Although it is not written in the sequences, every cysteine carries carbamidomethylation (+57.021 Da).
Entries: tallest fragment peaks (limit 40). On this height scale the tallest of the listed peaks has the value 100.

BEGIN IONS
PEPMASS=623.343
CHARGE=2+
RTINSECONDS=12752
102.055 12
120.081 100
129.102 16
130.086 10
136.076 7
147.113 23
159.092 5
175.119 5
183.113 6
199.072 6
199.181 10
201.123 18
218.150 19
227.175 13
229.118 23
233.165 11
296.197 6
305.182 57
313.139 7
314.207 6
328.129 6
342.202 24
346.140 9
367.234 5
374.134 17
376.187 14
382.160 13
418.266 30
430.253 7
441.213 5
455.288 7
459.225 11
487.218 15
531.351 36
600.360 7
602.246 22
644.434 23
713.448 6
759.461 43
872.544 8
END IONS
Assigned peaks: {"120.08": "Imm-F", "129.10": "y1-18", "130.09": "y1-17", "147.11": "y1", "199.07": "a2", "199.18": "internal-IL-28", "201.12": "y2-17", "218.15": "y2", "227.18": "internal-IL", "229.12": "internal-LD", "305.18": "y3", "314.21": "y6-17^2", "342.20": "internal-LDI", "346.14": "a3", "374.13": "b3", "376.19": "internal-DFL", "418.27": "y4", "455.29": "internal-LDIL", "459.23": "a4", "487.22": "b4", "531.35": "y5", "602.25": "b5", "644.43": "y6", "759.46": "y7", "872.54": "y8"}
First choice: [Gln->pyro-Glu]-QDFLDILLSAK, probability 0.99
Cleavages seen: 8 of 10
From protein: Putative inactive cytochrome P450 family member 4Z2 (CYP4Z2P, Q8N1L4)
Protein's organism: Homo sapiens
Measured neutral mass: 1244.671 Da

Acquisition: Sampled organism(s): Homo sapiens. Recorded for this sample: material: breast tumour tissue (FFPE) spiked with super-SILAC mix. Proteolytic enzyme: trypsin. Fragmented using HCD.